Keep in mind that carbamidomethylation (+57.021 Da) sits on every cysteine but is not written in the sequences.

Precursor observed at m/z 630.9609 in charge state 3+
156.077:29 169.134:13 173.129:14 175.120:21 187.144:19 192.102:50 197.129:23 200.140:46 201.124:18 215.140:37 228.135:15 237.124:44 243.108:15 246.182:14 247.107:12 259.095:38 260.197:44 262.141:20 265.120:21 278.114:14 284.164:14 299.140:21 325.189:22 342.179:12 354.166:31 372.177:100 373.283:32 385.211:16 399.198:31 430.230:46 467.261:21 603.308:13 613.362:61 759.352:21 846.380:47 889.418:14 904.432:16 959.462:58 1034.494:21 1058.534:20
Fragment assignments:
  262.141 y2 +DK
  399.198 y3 +H
  759.352 y6 +TCV
  846.380 y7 +S
  959.462 y8 +L
  1058.534 y9 +V
  265.120 b2 +YT
  247.107 b2-H2O
  237.124 a2
  342.179 int. NQV
Top hit: YTYYNQVLSTCVHDK
Conf.: 0.99
PTMs: only the fixed ones; Calculated monoisotopic mass: 1889.8618 Da; Error: -0.5 ppm; Intensity explained: 25%; Residues the ladder does not order: Y1-T2, Y3-Q6, T10-V12, D14-K15

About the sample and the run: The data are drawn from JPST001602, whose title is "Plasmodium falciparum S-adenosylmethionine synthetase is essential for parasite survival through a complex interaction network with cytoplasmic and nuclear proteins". Experimental condition: organism: Plasmodium falciparum; strain: NF54; extract: streptavidin pull-down of biotinylated proteins; method: nanoLC-MS/MS Orbitrap Exploris 480 DDA positive mode. For digestion, trypsin was used. For these spectra the fragmentation method was HCD.